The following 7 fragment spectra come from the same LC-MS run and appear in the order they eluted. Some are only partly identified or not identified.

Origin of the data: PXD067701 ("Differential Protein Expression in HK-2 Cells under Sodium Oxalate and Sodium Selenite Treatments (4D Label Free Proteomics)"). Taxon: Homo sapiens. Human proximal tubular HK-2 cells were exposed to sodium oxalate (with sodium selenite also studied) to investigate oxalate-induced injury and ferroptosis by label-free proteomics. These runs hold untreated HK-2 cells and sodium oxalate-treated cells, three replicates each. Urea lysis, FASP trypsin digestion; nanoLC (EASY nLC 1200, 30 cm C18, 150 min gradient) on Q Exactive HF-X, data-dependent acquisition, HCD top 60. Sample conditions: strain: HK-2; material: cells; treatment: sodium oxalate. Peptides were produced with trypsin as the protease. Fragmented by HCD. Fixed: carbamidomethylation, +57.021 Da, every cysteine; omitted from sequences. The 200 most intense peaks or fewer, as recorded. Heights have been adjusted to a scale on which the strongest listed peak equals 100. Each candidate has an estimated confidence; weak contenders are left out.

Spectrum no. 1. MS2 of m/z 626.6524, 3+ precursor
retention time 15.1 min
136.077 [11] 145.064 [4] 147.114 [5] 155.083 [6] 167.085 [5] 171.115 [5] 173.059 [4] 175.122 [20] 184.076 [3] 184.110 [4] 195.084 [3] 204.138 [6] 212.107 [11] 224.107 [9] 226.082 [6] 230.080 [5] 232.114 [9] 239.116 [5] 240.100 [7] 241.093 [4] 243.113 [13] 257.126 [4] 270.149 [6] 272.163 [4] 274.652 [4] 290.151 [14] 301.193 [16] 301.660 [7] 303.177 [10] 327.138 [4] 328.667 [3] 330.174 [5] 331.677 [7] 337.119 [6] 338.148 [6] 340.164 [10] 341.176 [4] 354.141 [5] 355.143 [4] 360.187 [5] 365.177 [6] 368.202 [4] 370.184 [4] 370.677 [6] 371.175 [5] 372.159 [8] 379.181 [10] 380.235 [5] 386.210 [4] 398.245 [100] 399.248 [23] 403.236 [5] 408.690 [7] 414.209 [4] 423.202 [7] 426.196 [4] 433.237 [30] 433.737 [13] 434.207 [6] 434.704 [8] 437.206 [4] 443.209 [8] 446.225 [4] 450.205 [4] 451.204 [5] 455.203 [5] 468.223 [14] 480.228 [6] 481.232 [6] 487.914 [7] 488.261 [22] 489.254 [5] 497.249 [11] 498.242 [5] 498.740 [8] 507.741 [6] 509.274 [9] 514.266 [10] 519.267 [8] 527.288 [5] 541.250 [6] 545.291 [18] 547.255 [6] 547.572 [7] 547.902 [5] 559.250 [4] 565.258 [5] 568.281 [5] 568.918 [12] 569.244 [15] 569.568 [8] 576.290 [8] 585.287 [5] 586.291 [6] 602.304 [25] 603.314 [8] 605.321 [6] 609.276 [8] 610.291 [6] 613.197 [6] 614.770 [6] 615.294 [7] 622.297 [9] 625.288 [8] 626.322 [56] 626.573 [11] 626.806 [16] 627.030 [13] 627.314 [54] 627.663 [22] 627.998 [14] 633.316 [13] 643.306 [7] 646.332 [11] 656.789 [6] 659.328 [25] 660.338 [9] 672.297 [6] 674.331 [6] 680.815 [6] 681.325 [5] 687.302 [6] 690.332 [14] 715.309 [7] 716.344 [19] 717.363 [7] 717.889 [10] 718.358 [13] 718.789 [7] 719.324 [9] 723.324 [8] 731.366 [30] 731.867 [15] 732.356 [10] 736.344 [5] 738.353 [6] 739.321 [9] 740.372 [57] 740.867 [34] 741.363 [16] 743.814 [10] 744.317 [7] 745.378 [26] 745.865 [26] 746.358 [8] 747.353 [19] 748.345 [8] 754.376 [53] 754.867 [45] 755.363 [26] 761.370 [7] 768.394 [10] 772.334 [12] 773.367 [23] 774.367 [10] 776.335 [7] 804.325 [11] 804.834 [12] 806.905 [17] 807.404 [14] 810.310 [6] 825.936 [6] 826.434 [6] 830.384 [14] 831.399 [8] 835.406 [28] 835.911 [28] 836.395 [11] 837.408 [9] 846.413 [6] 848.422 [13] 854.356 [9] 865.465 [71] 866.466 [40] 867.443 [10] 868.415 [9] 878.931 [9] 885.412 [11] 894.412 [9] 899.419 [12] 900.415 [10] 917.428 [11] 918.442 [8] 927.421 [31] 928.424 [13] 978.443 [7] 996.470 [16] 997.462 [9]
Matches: {"LGTNQENQQPNQQPPGK": "90%"}
Error: +17.4 ppm
Matched intensity: 20%
Cleavages seen: 12 of 16
Measured neutral mass: 1876.935 Da
Fragment assignments:
147.114,y1
204.138,y2
301.193,y3
398.245,y4
768.394,y7
865.465,y8
433.237,y8²⁺
497.249,y9²⁺
171.115,b2
272.163,b3
386.210,b4
514.266,b5
643.306,b6
885.412,b8
380.235,y4-H2O
509.274,y5-NH3
848.422,y8-NH3
674.331,y12-NH3²⁺
738.353,y13-NH3²⁺
368.202,b4-H2O
340.164,internal-QPN
468.223,internal-NQQP
399.248,y4+i
433.737,y8²⁺+i
866.466,y8+i

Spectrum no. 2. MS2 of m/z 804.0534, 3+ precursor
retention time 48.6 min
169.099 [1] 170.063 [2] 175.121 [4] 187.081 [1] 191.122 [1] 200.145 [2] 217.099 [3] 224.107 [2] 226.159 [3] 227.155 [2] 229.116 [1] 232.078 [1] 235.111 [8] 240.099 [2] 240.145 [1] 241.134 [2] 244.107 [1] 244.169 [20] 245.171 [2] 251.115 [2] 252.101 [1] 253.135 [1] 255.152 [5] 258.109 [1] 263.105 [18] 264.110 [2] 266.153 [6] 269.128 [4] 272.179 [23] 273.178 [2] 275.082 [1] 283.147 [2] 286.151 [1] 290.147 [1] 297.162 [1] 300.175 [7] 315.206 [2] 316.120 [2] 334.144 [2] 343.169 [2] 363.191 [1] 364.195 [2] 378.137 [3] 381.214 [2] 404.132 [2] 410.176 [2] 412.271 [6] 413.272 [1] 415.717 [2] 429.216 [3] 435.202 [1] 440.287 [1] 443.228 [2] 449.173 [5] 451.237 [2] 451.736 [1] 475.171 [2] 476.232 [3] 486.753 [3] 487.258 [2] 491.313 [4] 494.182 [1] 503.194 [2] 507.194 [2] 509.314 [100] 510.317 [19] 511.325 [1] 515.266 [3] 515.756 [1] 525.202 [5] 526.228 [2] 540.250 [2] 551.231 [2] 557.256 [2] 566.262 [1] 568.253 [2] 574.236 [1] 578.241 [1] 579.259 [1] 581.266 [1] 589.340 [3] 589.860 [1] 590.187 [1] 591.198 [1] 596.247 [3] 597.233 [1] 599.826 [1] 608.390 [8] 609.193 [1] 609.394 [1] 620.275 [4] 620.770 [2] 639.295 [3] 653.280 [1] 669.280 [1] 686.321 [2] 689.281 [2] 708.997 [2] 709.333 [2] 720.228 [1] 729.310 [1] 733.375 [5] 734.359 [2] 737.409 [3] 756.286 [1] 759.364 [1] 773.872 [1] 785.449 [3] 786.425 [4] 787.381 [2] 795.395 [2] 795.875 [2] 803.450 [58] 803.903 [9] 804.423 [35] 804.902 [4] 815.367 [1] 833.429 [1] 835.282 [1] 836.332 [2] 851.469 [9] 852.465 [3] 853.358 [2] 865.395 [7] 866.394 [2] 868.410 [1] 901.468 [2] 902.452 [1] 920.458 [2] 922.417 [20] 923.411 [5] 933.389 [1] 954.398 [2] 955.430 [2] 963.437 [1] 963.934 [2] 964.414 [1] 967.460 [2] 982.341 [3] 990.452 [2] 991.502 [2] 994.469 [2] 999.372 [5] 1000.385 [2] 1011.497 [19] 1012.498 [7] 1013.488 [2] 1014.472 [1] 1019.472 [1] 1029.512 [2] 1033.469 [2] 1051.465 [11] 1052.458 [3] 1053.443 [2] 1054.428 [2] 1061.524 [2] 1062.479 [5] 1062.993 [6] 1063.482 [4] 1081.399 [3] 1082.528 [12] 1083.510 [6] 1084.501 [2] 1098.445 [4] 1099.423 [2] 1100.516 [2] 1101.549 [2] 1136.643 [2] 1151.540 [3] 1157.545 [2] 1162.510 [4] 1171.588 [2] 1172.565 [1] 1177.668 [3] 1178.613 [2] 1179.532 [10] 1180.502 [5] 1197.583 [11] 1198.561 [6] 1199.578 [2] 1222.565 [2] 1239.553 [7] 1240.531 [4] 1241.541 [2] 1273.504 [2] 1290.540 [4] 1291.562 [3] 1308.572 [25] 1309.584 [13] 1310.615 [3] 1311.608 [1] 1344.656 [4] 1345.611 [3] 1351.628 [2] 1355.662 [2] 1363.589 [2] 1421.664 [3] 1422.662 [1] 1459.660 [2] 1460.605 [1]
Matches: {"(+42.01)-AHIPSGGAPAAGAAPMGPQYCVCK": "90%"}
Error: +14.7 ppm
Matched intensity: 9%
Cleavages seen: 9 of 23
Measured neutral mass: 2409.138 Da
Fragment assignments:
729.310,y5
1239.553,y10
620.275,y10²⁺
251.115,b2
364.195,b3
733.375,b8
415.717,b9²⁺
901.468,b10
451.237,b10²⁺
486.753,b11²⁺
1029.512,b12
515.266,b12²⁺
1171.588,b14
1011.497,b12-H2O
1082.528,b13-H2O
994.469,b21-NH3²⁺
451.736,b10²⁺+i
487.258,b11²⁺+i
1012.498,b12-H2O+i

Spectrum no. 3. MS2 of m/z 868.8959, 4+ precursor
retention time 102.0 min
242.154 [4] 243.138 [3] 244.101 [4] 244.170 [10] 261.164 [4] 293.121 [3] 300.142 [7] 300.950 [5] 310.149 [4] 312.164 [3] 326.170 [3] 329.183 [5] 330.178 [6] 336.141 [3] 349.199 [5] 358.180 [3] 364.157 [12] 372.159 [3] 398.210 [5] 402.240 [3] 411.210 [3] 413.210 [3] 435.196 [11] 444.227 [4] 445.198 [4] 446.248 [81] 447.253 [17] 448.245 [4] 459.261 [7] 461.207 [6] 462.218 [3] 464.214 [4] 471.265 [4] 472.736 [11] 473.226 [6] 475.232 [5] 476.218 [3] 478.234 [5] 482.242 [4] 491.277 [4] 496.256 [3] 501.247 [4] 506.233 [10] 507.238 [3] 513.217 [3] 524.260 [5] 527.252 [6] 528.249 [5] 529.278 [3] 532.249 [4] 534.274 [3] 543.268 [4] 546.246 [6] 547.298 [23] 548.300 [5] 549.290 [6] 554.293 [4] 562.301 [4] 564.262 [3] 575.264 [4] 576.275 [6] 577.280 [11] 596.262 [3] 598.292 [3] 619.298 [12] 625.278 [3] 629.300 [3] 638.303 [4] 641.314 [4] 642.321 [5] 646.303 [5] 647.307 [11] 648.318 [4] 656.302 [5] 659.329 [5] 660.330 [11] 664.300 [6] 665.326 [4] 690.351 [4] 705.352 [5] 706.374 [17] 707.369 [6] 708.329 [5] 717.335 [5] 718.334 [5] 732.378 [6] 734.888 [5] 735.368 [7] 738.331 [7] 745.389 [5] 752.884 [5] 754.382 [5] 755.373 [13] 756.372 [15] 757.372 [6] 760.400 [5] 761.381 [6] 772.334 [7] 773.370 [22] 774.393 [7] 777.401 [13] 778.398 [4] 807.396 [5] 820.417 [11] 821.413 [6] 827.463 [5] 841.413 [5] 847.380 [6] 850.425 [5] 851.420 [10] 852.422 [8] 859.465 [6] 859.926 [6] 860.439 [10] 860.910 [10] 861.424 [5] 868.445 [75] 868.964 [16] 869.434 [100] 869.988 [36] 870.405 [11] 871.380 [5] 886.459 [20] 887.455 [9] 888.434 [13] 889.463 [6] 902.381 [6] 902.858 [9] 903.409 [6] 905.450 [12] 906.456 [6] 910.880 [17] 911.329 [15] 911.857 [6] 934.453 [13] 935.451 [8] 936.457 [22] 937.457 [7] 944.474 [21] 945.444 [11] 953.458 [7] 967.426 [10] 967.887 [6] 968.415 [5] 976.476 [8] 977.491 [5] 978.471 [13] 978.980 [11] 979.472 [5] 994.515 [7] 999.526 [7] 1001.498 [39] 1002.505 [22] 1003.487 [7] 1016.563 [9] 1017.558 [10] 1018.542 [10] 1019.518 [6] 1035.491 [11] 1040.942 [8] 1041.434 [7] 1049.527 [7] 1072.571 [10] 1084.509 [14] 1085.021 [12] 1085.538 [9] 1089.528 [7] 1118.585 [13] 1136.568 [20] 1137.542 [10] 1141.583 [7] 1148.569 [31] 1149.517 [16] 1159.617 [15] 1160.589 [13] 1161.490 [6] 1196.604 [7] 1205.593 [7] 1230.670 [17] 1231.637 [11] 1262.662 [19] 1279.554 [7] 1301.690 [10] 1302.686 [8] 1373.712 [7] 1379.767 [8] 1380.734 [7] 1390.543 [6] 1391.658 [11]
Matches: {"LFPNSLDQTDM(+15.99)HGDSEYNIMFGPDICGPGTK": "55%"}
Measured neutral mass: 3471.554 Da
Fragment assignments:
402.240,y4
459.261,y5
619.298,y6
310.149,y6²⁺
732.378,y7
944.474,y9
472.736,y9²⁺
1001.498,y10
501.247,y10²⁺
1148.569,y11
1279.554,y23²⁺
261.164,b2
708.329,b12²⁺
902.381,b16²⁺
1040.942,b18²⁺
358.180,y7-NH3²⁺
464.214,y9-NH3²⁺
1002.505,y10+i
1041.434,b18²⁺+i

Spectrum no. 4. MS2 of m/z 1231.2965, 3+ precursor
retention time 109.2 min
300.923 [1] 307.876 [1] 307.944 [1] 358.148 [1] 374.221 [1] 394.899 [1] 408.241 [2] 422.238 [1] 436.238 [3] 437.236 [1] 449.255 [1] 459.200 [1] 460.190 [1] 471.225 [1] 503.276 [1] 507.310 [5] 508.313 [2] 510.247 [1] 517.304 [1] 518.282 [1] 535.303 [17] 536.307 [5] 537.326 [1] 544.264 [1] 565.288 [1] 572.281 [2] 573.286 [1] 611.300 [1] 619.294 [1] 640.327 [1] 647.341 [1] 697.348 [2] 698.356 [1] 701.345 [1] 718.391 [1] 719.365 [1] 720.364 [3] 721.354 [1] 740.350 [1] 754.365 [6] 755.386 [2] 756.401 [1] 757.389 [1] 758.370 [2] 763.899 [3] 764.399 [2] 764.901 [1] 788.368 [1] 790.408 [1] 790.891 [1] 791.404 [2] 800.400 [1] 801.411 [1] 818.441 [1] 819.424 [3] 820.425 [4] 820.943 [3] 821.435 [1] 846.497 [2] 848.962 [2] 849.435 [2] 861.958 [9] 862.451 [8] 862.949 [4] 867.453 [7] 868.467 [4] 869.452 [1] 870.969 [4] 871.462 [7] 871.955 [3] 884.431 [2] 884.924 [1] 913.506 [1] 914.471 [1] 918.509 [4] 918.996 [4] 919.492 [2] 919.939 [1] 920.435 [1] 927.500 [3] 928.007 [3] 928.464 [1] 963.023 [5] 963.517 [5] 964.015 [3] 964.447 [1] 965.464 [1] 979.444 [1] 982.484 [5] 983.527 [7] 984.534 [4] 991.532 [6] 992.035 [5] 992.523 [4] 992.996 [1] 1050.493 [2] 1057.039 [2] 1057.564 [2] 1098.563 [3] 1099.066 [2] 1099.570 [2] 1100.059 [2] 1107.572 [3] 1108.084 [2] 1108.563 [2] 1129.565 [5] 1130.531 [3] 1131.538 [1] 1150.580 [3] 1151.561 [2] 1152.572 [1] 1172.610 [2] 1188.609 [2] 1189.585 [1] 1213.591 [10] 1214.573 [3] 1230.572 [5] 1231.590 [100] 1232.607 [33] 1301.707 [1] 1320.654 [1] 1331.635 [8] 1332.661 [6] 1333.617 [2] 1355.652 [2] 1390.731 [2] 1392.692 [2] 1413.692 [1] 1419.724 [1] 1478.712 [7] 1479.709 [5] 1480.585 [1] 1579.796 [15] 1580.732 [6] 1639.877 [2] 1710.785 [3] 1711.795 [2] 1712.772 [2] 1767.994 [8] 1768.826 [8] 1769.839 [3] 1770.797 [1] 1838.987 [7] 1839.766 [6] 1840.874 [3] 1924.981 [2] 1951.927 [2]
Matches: {"LGQHVPTLHPTSEELTIAGMTFTTFDLGGHEQAR": "99%"}
Error: +15.6 ppm
Matched intensity: 39%
Cleavages seen: 20 of 33
Measured neutral mass: 3690.868 Da
Fragment assignments:
374.221,y3
640.327,y5
697.348,y6
754.365,y7
867.453,y8
982.484,y9
1129.565,y10
565.288,y10²⁺
1331.635,y12
1478.712,y13
1710.785,y15
884.431,y16²⁺
919.939,y17²⁺
1951.927,y18
436.238,b4
535.303,b5
846.497,b8
983.527,b9
763.899,b14²⁺
1639.877,b15
820.425,b15²⁺
870.969,b16²⁺
927.500,b17²⁺
1924.981,b18
963.023,b18²⁺
991.532,b19²⁺
1057.039,b20²⁺
1107.572,b21²⁺
849.435,y8-H2O
964.447,y9-H2O
965.464,y9-NH3
1213.591,y11-NH3
518.282,b5-NH3
755.386,b14-NH3²⁺
861.958,b16-H2O²⁺
918.509,b17-H2O²⁺
918.996,b17-NH3²⁺
1098.563,b21-H2O²⁺
1172.610,b22-NH3²⁺
408.241,a4
507.310,a5
449.255,internal-PTLH
508.313,a5+i
536.307,b5+i
698.356,y6+i
764.399,b14²⁺+i
764.901,b14²⁺+2i
919.492,b17-NH3²⁺+i
920.435,y17²⁺+i
928.007,b17²⁺+i
963.517,b18²⁺+i
964.015,b18²⁺+2i
984.534,b9+i
992.035,b19²⁺+i
1099.066,b21-H2O²⁺+i
1099.570,b21-H2O²⁺+2i
1479.709,y13+i
1711.795,y15+i

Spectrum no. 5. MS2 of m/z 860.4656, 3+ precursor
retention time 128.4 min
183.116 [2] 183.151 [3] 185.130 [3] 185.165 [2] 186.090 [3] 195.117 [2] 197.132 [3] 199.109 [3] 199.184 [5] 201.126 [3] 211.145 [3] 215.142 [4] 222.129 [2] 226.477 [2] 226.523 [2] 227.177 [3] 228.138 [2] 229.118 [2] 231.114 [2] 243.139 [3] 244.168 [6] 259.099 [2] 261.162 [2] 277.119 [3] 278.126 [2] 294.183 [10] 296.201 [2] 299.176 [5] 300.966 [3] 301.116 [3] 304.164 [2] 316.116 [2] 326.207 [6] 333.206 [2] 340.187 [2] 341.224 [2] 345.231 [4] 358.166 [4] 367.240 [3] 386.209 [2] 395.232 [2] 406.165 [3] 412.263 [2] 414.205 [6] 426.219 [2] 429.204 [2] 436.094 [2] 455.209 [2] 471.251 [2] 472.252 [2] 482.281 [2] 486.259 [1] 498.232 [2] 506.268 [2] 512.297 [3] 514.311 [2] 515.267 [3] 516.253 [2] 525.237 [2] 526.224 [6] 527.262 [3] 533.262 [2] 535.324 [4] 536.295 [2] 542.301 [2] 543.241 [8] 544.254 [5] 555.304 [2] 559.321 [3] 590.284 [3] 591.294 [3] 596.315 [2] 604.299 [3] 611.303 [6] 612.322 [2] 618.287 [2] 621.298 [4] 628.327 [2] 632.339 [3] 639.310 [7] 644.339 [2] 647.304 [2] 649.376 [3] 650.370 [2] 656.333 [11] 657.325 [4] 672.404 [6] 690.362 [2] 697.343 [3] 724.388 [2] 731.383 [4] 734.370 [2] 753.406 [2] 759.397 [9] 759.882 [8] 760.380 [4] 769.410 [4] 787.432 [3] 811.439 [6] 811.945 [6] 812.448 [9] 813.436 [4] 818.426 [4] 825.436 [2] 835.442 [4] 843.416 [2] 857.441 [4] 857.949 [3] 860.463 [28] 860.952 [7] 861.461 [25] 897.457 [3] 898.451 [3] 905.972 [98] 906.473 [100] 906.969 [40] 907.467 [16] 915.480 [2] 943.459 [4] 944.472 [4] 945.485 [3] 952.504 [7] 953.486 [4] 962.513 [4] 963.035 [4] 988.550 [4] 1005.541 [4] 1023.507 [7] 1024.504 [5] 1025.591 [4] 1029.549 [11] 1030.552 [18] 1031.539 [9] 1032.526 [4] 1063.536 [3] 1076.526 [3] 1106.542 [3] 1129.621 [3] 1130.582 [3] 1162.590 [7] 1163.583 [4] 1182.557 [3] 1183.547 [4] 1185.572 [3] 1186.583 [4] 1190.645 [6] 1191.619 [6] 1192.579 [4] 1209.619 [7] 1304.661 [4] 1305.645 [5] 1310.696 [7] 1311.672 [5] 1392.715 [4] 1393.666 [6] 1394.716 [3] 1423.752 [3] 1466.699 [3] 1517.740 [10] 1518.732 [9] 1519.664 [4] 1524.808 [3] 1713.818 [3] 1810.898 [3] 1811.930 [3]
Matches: {"IEDANLIPPVPDDKFQDLVDAVR": "99%"}
Error: +18.2 ppm
Matched intensity: 37%
Cleavages seen: 10 of 22
Measured neutral mass: 2578.375 Da
Fragment assignments:
559.321,y5
672.404,y6
787.432,y7
1190.645,y10
857.441,y15²⁺
905.972,y16²⁺
962.513,y17²⁺
358.166,b3
543.241,b5
769.410,b7
759.397,b14²⁺
644.339,y11-H2O²⁺
897.457,y16-NH3²⁺
215.142,a2
294.183,internal-PPV
301.116,internal-DAN
316.116,internal-EDA
857.949,y15²⁺+i
906.473,y16²⁺+i
906.969,y16²⁺+2i
907.467,y16²⁺+3i

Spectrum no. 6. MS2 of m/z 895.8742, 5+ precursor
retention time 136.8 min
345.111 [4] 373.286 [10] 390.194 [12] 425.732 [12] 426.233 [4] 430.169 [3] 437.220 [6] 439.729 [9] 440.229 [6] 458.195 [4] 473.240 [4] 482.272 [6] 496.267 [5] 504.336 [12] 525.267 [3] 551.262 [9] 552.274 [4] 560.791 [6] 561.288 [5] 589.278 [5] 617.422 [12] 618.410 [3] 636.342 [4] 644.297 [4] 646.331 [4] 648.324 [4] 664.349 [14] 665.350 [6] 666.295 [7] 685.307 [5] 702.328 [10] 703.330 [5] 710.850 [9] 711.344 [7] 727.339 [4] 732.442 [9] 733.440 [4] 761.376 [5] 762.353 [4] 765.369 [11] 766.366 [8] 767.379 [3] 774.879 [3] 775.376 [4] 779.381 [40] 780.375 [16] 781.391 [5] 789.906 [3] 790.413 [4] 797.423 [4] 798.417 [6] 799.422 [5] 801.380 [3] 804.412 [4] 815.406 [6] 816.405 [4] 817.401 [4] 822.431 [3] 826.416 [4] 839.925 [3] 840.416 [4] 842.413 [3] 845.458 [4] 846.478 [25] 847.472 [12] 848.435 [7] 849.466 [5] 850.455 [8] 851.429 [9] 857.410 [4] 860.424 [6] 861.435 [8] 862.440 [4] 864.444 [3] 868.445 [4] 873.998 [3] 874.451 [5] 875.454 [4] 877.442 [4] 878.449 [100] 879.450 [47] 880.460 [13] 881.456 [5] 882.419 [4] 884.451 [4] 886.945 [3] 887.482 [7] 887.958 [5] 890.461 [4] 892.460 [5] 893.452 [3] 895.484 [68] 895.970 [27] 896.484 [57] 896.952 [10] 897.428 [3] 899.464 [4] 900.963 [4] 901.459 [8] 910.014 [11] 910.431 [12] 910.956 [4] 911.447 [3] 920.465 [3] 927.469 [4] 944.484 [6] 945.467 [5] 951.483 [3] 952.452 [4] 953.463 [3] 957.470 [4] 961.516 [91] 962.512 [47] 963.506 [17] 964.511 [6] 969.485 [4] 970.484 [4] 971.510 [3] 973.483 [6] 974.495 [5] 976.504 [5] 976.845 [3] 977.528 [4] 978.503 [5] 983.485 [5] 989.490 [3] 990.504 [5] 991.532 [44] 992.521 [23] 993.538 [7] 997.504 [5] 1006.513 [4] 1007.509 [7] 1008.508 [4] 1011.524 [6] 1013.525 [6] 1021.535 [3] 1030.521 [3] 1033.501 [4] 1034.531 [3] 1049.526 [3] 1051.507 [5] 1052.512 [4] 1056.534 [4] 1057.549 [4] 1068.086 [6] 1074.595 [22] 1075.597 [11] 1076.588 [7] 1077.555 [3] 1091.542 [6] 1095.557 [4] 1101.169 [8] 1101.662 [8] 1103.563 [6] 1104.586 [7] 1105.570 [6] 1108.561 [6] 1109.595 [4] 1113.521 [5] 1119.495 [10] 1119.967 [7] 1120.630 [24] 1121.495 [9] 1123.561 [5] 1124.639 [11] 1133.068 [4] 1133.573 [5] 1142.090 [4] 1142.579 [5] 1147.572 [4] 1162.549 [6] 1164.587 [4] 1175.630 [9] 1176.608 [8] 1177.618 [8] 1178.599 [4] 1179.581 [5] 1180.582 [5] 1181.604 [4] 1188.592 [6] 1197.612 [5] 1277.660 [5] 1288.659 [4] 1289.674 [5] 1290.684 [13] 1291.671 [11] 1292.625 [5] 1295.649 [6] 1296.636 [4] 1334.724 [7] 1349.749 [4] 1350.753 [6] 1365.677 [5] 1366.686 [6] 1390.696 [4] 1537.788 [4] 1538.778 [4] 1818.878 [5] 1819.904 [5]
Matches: {"LGEHNIDVLEGNEQFINAAKIITHPNFNGNTLDNDIMLIK": "99%"}
Error: +16.9 ppm
Matched intensity: 42%
Cleavages seen: 24 of 39
Measured neutral mass: 4474.335 Da
Fragment assignments:
373.286,y3
504.336,y4
617.422,y5
732.442,y6
846.478,y7
961.516,y8
1074.595,y9
1175.630,y10
1289.674,y11
804.412,y14²⁺
861.435,y15²⁺
978.503,y17²⁺
1142.090,y20²⁺
437.220,b4
551.262,b5
664.349,b6
779.381,b7
390.194,b7²⁺
878.449,b8
439.729,b8²⁺
991.532,b9
496.267,b9²⁺
560.791,b10²⁺
646.331,b12²⁺
710.850,b13²⁺
774.879,b14²⁺
997.504,b18²⁺
944.484,y8-NH3
636.342,y11-H2O²⁺
900.963,y16-H2O²⁺
901.459,y16-NH3²⁺
969.485,y17-H2O²⁺
1197.612,y21-NH3²⁺
761.376,b7-H2O
762.353,b7-NH3
860.424,b8-H2O
1103.563,b10-NH3
552.274,b10-NH3²⁺
702.328,b13-NH3²⁺
850.455,a8
892.460,prec-NH3⁵⁺
458.195,internal-LDND
440.229,b8²⁺+i
561.288,b10²⁺+i
665.350,b6+i
733.440,y6+i
775.376,b14²⁺+i
879.450,b8+i
880.460,b8+2i
962.512,y8+i
1075.597,y9+i

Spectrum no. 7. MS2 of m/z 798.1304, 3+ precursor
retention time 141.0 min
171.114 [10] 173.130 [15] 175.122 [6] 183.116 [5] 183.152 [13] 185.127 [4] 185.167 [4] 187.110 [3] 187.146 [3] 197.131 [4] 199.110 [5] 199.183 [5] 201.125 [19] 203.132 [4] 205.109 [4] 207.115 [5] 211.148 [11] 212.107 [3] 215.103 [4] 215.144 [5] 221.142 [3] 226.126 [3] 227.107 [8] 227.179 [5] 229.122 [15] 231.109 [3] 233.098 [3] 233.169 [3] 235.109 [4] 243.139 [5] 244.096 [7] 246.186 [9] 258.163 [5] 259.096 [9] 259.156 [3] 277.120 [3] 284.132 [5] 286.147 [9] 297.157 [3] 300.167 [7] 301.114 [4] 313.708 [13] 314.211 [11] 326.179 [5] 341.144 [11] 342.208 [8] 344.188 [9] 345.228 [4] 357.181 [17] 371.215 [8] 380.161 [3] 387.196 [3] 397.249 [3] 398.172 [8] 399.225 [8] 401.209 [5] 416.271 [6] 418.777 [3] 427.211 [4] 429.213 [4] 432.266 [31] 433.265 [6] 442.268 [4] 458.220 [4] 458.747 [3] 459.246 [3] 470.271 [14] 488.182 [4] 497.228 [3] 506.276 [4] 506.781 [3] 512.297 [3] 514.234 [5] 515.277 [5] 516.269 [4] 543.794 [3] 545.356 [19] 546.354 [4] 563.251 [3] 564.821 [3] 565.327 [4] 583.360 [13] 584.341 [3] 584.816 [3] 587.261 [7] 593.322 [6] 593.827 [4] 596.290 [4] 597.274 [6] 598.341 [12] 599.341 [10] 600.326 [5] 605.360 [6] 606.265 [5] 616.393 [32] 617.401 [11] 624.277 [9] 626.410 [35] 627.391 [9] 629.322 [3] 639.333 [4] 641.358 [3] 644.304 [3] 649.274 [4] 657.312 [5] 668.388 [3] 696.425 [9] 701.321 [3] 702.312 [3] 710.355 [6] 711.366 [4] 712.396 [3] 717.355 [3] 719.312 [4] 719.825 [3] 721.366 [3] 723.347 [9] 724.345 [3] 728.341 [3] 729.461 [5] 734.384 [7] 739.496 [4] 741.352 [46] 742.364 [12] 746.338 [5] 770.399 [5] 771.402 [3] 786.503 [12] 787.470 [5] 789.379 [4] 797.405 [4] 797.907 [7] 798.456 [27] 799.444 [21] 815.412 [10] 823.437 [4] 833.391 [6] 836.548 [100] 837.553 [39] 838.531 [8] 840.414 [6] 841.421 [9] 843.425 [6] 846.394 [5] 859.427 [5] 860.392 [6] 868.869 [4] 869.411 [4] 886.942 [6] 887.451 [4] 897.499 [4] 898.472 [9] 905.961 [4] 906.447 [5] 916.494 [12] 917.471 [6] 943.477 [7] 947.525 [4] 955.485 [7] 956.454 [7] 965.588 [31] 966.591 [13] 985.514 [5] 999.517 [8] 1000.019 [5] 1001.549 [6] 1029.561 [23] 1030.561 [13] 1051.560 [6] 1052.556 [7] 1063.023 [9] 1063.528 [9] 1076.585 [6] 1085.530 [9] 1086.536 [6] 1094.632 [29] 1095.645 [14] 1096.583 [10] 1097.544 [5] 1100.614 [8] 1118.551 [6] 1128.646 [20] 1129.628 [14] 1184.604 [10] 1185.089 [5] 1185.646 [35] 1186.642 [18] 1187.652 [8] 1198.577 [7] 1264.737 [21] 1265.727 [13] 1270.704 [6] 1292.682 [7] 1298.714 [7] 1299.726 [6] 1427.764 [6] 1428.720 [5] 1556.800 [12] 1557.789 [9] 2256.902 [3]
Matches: {"WDRPLFTLVGLEEPLPLAGIR": "90%"}
Error: +15.8 ppm
Matched intensity: 34%
Cleavages seen: 14 of 20
Measured neutral mass: 2391.369 Da
Fragment assignments:
175.122,y1
345.228,y3
416.271,y4
626.410,y6
313.708,y6²⁺
739.496,y7
836.548,y8
418.777,y8²⁺
965.588,y9
1094.632,y10
1264.737,y12
458.220,b3
815.412,b6
458.747,b7²⁺
1029.561,b8
515.277,b8²⁺
1128.646,b9
564.821,b9²⁺
1185.646,b10
593.322,b10²⁺
1298.714,b11
1427.764,b12
1556.800,b13
898.472,b7-H2O
506.276,b8-H2O²⁺
584.816,b10-NH3²⁺
641.358,b11-NH3²⁺
770.399,b13-NH3²⁺
1100.614,b20-H2O²⁺
314.211,internal-TLV
399.225,internal-VGLE
459.246,b7²⁺+i
506.781,b8-H2O²⁺+i
565.327,b9²⁺+i
593.827,b10²⁺+i
837.553,y8+i
966.591,y9+i
1030.561,b8+i
1095.645,y10+i
1186.642,b10+i
1187.652,b10+2i
1299.726,b11+i